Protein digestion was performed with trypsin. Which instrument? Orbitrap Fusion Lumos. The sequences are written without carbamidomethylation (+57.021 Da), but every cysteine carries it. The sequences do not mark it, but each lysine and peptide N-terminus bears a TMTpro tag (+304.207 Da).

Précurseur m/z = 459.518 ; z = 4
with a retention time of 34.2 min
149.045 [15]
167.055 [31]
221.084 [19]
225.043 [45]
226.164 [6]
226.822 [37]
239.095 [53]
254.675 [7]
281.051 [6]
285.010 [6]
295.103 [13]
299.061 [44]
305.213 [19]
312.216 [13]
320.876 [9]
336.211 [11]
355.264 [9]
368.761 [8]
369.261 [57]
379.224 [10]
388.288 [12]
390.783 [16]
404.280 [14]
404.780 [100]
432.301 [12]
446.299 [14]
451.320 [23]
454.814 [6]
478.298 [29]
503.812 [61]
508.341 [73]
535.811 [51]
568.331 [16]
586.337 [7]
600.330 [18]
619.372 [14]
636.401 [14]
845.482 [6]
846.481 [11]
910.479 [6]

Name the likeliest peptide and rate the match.
KAM(+15.99)DEQGK
Probability correct: 99%
Other contenders: n/a

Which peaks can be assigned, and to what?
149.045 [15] [?]
167.055 [31] [?]
221.084 [19] [?]
225.043 [45] [?]
226.164 [6] [y1++]
226.822 [37] [?]
239.095 [53] [?]
254.675 [7] [y2++]
281.051 [6] [?]
285.010 [6] [?]
295.103 [13] [?]
299.061 [44] [?]
305.213 [19] [whole tag]
312.216 [13] [?]
320.876 [9] [?]
336.211 [11] [?]
355.264 [9] [?]
368.761 [8] [?]
369.261 [57] [b1++]
379.224 [10] [?]
388.288 [12] [?]
390.783 [16] [?]
404.280 [14] [?]
404.780 [100] [b2++]
432.301 [12] [?]
446.299 [14] [?]
451.320 [23] [y1+]
454.814 [6] [?]
478.298 [29] [b3++]
503.812 [61] [?]
508.341 [73] [y2+]
535.811 [51] [b4++]
568.331 [16] [?]
586.337 [7] [?]
600.330 [18] [b5++]
619.372 [14] [y3-NH3+]
636.401 [14] [y3+]
845.482 [6] [?]
846.481 [11] [?]
910.479 [6] [?]

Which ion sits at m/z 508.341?
The peak at m/z 508.341 is the ion y2+, which here means the last 2 residues (GK), charge 1+.

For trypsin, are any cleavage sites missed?
Yes: after K1 (1 in all).

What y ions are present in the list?
y1, y2 and y3.